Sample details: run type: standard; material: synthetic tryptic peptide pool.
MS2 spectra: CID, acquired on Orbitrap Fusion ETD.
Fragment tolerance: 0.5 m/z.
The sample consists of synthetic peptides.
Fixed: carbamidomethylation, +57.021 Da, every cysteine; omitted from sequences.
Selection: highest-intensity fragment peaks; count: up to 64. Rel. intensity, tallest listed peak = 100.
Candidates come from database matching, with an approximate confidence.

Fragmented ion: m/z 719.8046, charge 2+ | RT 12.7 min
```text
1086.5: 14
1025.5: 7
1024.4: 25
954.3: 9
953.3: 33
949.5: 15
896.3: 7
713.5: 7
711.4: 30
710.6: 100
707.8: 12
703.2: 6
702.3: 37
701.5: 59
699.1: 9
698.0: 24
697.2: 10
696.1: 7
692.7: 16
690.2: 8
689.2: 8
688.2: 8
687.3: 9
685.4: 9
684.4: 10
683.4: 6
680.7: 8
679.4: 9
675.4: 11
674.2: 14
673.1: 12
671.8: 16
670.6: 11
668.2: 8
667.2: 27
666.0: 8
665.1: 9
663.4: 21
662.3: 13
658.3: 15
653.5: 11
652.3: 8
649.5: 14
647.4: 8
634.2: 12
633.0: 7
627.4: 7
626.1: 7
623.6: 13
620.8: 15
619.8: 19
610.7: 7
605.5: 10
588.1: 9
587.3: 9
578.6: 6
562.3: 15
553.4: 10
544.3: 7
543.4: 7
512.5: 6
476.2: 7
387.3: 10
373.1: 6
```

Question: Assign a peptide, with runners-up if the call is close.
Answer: ISDVAGPHGDHSCS (99%)

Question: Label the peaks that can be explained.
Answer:
a(4): 387.3
b(6): 543.4
y(11) 2+: 562.3
y(5)-H2O or b(12) 2+: 587.3
y(12) 2+: 619.8
y(6): 662.3
y(13) 2+: 663.4
prec-H2O 2+: 710.6
y(8): 896.3
b(10): 949.5
y(9): 953.3
y(9) isotope: 954.3
y(10): 1024.4
y(10) isotope: 1025.5
b(11): 1086.5

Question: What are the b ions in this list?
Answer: b6, b10 and b11.

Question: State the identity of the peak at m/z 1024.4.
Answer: m/z 1024.4 = y(10); the last 10 residues (AGPHGDHSCS), charge 1+.

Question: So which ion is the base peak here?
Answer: The signal at m/z 710.6 corresponds to prec-H2O 2+, namely the whole peptide after loss of water.

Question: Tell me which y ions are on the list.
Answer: y6, y8, y9, y10, y11, y12 and y13.